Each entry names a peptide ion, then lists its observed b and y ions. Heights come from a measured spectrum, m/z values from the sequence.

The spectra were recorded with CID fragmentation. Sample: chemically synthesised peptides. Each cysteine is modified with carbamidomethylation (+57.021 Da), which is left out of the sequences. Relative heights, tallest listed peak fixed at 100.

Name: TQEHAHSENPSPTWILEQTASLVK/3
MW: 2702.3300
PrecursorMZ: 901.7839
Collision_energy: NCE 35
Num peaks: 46
359.2653 3 y3
446.2973 20 y4
496.2150 2 b4
517.3344 16 y5
566.2443 6 b10++
567.2521 3 b5
609.7603 45 b11++
618.3821 14 y6
644.3690 3 y11++
658.2867 5 b12++
704.3110 7 b6
708.8105 10 b13++
743.4192 47 y13++
746.4407 17 y7
786.9352 2 y14++
791.3431 3 b7
801.8502 52 b14++
835.4616 34 y15++
858.3923 93 b15++
875.4833 44 y8
892.4831 11 y16++
914.9343 32 b16++
920.3857 9 b8
957.0044 1 y17++
979.4556 37 b17++
988.5673 63 y9
1000.5204 5 y18++
1034.4286 31 b9
1043.4849 24 b18++
1069.0498 2 y19++
1094.0087 16 b19++
1101.6514 34 y10
1104.5684 1 y20++
1129.5272 52 b20++
1131.4813 2 b10
1173.0433 16 b21++
1218.5134 31 b11
1229.5853 19 b22++
1237.6191 5 y22++
1279.1195 100 b23++
1287.7307 13 y11
1388.7784 5 y12
1416.6139 1 b13
1485.8312 32 y13
1572.8632 2 y14
1669.9159 2 y15

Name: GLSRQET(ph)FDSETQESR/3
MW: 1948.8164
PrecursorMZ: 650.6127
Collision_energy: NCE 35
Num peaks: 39
258.1448 3 b3
260.1297 1 y4++
262.1510 12 y2
271.6559 2 b5++
310.6536 6 y5++
336.1772 1 b6++
375.1748 3 y6++
391.1936 19 y3
414.2459 5 b4
418.6909 6 y7++
426.6842 2 b7++
476.2043 6 y8++
500.2184 9 b8++
519.2521 27 y4
542.3045 11 b5
549.7385 7 y9++
557.7319 41 b9++
601.2479 100 b10++
620.2998 49 y5
640.2455 2 y10++
665.7692 9 b11++
671.3471 8 b6
704.7668 2 y11++
716.2930 13 b12++
749.3424 14 y6
768.7961 3 y12++
780.3223 16 b13++
836.3745 27 y7
844.8436 10 b14++
846.8467 4 y13++
852.3611 3 b7
888.3596 6 b15++
890.3627 11 y14++
951.4014 10 y8
999.4296 18 b8
1098.4698 2 y9
1114.4564 8 b9
1201.4885 1 b10
1330.5311 3 b11

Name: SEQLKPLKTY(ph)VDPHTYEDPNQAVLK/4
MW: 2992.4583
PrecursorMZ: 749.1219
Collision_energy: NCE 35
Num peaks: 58
215.6548 1 y4++
217.0819 3 b2
260.1969 5 y2
345.1405 25 b3
359.2653 2 y3
385.2320 2 y7++
430.3024 10 y4
458.2245 33 b4
462.7793 2 b8++
504.5878 3 y13+++
513.3031 6 b9++
527.2638 1 b13+++
558.3610 4 y5
572.9501 6 b14+++
575.9529 2 y15+++
586.3195 11 b5
606.6326 6 b15+++
634.8179 24 b10++
639.3223 4 y11++
656.9628 4 y16+++
660.9871 4 b16+++
672.4039 2 y6
683.3723 7 b6
684.3522 23 b11++
690.6454 9 y17+++
704.0013 13 b17+++
707.8517 22 y12++
733.3437 49 y18+++
741.8657 100 b12++
742.3436 27 b18+++
756.3781 71 y13++
769.4567 72 y7
771.0384 8 y19+++
796.4564 16 b7
803.3893 5 y20+++
812.7088 3 b20+++
813.8915 2 y14++
846.0876 9 y21+++
855.3950 6 b21+++
858.9214 11 b14++
879.0740 10 b22+++
883.7823 6 y22+++
884.4836 25 y8
909.4453 2 b15++
912.0969 6 b23+++
924.5513 10 b8
926.4685 12 y23+++
949.7916 1 b24+++
969.4827 1 y24+++
990.9770 2 b16++
1013.5262 14 y9
1025.5990 25 b9
1035.4645 3 y17++
1055.4983 1 b17++
1113.0117 2 b18++
1176.5895 19 y10
1277.6372 28 y11
1367.6970 1 b11

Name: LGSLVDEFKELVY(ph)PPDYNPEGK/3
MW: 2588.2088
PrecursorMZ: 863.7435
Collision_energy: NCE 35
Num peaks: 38
258.1448 1 b3
371.2289 2 b4
430.2296 7 y4
460.2114 6 y8++
470.2973 11 b5
508.7378 72 y9++
544.2725 3 y5
559.7900 2 b10++
585.3243 4 b6
616.3321 6 b11++
630.2526 26 y10++
665.8663 6 b12++
679.7869 7 y11++
707.3359 8 y6
714.3668 10 b7
736.3289 3 y12++
787.3811 22 b13++
800.8502 2 y13++
822.3629 5 y7
835.9075 5 b14++
919.4156 25 y8
938.4319 7 y15++
989.5302 3 b9
1002.9532 2 y16++
1016.4683 100 y9
1023.4790 2 b17++
1060.4667 11 y17++
1080.5005 5 b18++
1110.0009 14 y18++
1118.5729 5 b10
1166.5428 3 y19++
1210.0588 1 y20++
1231.6569 12 b11
1238.5696 2 y21++
1259.4980 26 y10
1330.7253 10 b12
1358.5664 3 y11
1573.7550 23 b13

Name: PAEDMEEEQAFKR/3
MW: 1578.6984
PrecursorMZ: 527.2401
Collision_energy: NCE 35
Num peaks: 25
169.0972 7 b2
175.1190 2 y1
225.6448 2 y3++
261.1634 3 y4++
298.1397 5 b3
303.2139 3 y2
325.1927 7 y5++
389.7140 10 y6++
413.1667 10 b4
450.2823 12 y3
454.2352 13 y7++
518.7565 14 y8++
521.3195 60 y4
544.2072 5 b5
584.2768 21 y9++
641.7902 23 y10++
649.3780 10 y5
673.2498 7 b6
706.3115 71 y11++
741.8301 100 y12++
778.4206 3 y6
802.2924 7 b7
907.4632 3 y7
931.3350 3 b8
1277.4990 1 b11

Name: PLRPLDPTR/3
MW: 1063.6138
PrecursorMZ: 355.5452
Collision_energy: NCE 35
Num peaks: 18
175.1190 6 y1
184.1263 2 b3++
187.1133 9 y3++
211.1441 4 b2
232.6526 1 b4++
276.1666 5 y2
289.1947 6 b5++
346.7081 100 b6++
349.6952 24 y6++
367.2452 4 b3
373.2194 70 y3
427.7458 21 y7++
445.7584 2 b8++
484.2878 65 y8++
488.2463 4 y4
577.3820 1 b5
692.4090 4 b6
698.3832 1 y6

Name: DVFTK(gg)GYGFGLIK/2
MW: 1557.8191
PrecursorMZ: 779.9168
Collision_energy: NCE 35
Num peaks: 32
260.1969 6 y2
317.6998 2 y6++
362.1711 7 b3
373.2809 6 y3
381.6927 1 b6++
427.7422 3 y8++
430.3024 12 y4
463.2187 12 b4
491.7351 18 b8++
548.8111 19 y9++
565.2693 3 b9++
577.3708 11 y5
593.7800 2 b10++
599.3350 48 y10++
634.3923 36 y6
650.3220 7 b11++
672.8691 93 y11++
705.3566 20 b5
706.8641 7 b12++
722.4034 18 y12++
762.3781 59 b6
797.4556 15 y7
854.4771 100 y8
925.4414 12 b7
982.4629 3 b8
1096.6150 25 y9
1129.5312 9 b9
1186.5527 3 b10
1197.6626 14 y10
1299.6368 10 b11
1344.7311 5 y11
1412.7208 20 b12

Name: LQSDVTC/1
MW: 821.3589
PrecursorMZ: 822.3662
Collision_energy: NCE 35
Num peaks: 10
242.1499 4 b2
280.0962 23 y2
329.1819 3 b3
379.1646 7 y3
444.2089 14 b4
494.1915 5 y4
543.2773 100 b5
581.2236 47 y5
644.3250 71 b6
709.2821 4 y6

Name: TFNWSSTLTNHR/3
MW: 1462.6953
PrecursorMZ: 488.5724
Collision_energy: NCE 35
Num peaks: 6
249.1234 8 b2
458.2358 6 y8++
527.2685 2 y4
551.2755 13 y9++
608.2969 100 y10++
681.8311 5 y11++

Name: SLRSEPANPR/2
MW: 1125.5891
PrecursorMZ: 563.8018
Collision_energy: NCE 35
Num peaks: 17
175.1190 3 y1
201.1234 2 b2
272.1717 11 y2
357.2245 11 b3
386.2146 2 y3
444.2565 6 b4
457.2518 1 y4
463.7438 8 y8++
520.2858 4 y9++
554.3045 100 y5
573.2991 36 b5
670.3519 1 b6
683.3471 10 y6
741.3890 9 b7
770.3792 37 y7
855.4319 42 b8
952.4847 4 b9

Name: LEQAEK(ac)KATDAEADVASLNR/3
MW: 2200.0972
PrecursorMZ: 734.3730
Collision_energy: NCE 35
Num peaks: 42
243.1339 1 b2
289.1619 11 y2
371.1925 3 b3
402.2459 20 y3
423.2274 1 y8++
442.2296 2 b4
470.7585 6 b8++
487.7487 3 y9++
489.2780 85 y4
521.2824 4 b9++
523.2673 2 y10++
560.3151 94 y5
571.2722 6 b5
578.7958 4 b10++
614.3144 17 b11++
631.3046 2 y12++
659.3835 19 y6
666.8231 2 y13++
678.8357 49 b12++
714.3542 52 b13++
741.3777 6 b6
771.8677 58 b14++
774.4105 44 y7
815.9234 2 y15++
821.4020 97 b15++
845.4476 33 y8
856.9205 100 b16++
869.4727 4 b7
880.4447 2 y16++
900.4365 32 b17++
915.9633 3 y17++
940.5098 5 b8
956.9786 16 b18++
974.4902 11 y9
979.9926 7 y18++
1014.0000 15 b19++
1041.5575 4 b9
1045.5272 4 y10
1156.5845 3 b10
1160.5542 3 y11
1227.6216 2 b11
1261.6019 1 y12